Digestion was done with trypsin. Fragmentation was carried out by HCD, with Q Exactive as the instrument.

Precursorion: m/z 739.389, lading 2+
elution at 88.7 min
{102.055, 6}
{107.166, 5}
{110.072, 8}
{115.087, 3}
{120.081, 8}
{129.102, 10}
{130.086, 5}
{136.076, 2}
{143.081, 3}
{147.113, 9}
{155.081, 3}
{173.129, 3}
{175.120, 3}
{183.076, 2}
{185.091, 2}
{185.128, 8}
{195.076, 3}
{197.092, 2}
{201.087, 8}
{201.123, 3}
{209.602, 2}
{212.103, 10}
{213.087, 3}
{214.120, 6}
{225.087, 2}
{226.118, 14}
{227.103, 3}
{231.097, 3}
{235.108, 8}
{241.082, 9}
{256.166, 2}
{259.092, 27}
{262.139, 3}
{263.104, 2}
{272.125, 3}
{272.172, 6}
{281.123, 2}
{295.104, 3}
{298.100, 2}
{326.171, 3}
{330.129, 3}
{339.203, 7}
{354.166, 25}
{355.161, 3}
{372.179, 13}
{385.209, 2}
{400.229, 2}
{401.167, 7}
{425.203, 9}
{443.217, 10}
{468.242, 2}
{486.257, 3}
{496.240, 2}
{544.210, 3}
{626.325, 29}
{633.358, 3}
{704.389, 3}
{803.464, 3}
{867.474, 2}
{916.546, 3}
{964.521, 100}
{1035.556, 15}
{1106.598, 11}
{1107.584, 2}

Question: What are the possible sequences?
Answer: EELAAPQLPEQPR 0.99

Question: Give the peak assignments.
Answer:
y1	175.12
y2	272.17
y3	400.23
y5	626.33
y7	867.47
y8	964.52
y9	1035.56
y10	1106.60
b2	259.09
b3	372.18
b4	443.22
b2-H2O	241.08
b3-H2O	354.17
b4-H2O	425.20
b5-H2O	496.24
a1	102.06
a2	231.10
AA-CO internal	115.09
AA internal	143.08
LA internal	185.13
PQ internal	226.12
PE internal	227.10
LAA internal	256.17
PQL internal	339.20
PEQ internal	355.16
ELAA internal	385.21
QLPE internal	468.24

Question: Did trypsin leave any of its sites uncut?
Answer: It has none.

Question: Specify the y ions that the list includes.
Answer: y1, y2, y3, y5, y7, y8, y9 and y10.